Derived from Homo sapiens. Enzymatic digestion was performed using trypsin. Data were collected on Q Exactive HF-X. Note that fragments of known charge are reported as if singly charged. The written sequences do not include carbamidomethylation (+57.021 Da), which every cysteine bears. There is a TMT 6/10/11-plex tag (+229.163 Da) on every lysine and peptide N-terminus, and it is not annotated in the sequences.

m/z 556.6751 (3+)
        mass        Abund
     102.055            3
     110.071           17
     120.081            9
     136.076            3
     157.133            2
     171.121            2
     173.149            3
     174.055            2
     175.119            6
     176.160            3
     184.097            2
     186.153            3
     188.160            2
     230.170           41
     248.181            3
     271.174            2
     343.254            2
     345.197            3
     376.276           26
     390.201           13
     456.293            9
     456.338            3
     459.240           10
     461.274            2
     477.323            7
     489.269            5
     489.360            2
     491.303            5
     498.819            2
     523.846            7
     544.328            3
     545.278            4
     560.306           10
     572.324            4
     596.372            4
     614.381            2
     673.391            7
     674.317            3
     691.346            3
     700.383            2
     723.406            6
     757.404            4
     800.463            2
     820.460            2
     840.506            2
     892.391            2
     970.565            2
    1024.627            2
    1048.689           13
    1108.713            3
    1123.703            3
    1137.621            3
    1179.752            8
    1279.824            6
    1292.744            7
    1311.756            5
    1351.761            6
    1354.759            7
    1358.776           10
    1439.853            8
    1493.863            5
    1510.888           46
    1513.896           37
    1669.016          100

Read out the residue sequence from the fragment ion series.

The precursor ion at m/z 556.6751 carries charge 3+, so its neutral mass is 1667.003 Da.

The y-ion series, read from the C-terminus, with a start of 19.018 (water plus a proton):
y1 376.276: +357.258 = K(+229.16)
y2 491.303: +115.027 = D
y? 1108.713: +617.410 = a gap, left open
y? 1179.752: +71.039 = A
Between the last y ion and the whole peptide (MH+): 488.26 = maybe C(+57.02) + V, or M + Q, after taking off the terminal +229.16; order not shown

b ladder, starting at 1.007 for a proton, read from the N-terminus:
b1 390.201: +389.194 = C(+57.02) with the terminal +229.16
b2 489.269: +99.068 = V
b3 560.306: +71.037 = A
b4 673.391: +113.085 = L/I
b5 820.460: +147.069 = F
b7 1292.744: +472.284 = maybe D + K(+229.16); order not shown
Remaining mass between the last b ion and MH+ - H2O: 357.26 = K(+229.16)

Between the cleavages of b 820.460 and y 491.303, by the precursor mass: 357.26 = K(+229.16)

The match is CVAIFKDK (calculated mass 1667.005 Da). Telling L from I takes more than these masses.

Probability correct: 99%
Interpreted peaks:
  376.276 y1 +K
  491.303 y2 +D
  1108.713 y5 +IFK
  1179.752 y6 +A
  390.201 b1 +C
  489.269 b2 +V
  560.306 b3 +A
  673.391 b4 +I
  820.460 b5 +F
  1292.744 b7 +KD
  461.274 a2
  120.081 immonium F
  230.170 cleaved tag